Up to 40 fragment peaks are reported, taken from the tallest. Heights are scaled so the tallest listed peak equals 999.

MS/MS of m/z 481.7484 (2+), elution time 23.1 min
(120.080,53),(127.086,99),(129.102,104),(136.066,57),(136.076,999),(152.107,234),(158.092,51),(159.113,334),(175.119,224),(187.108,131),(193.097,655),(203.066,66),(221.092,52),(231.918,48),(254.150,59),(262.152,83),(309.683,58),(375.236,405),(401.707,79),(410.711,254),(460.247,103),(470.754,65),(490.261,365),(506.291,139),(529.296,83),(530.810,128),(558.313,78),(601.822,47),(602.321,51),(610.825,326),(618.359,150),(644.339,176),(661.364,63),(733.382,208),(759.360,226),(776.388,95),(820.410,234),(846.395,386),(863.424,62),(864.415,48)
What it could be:
* [Carbamyl]-VSDKDLSR 50%
* VSDK[Carbamyl]DLSR 35%
The fragments leave the site open.
From protein: Proteasome activator complex subunit 4 C-terminal domain-containing protein (PTSG_08916, F2UL26)
Position in protein: 1592-1599
Taxon: Salpingoeca rosetta
Fragment annotation (top candidate):
158.092  y(1)-NH3
175.119  y(1)
262.152  y(2)
309.683  y(5)^2+
375.236  y(3)
401.707  y(7)-H2O^2+
410.711  y(7)^2+
490.261  y(4)
618.359  y(5)
733.382  y(6)
820.410  y(7)

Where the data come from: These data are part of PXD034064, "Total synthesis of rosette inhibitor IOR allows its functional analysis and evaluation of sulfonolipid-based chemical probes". The digest was prepared with trypsin.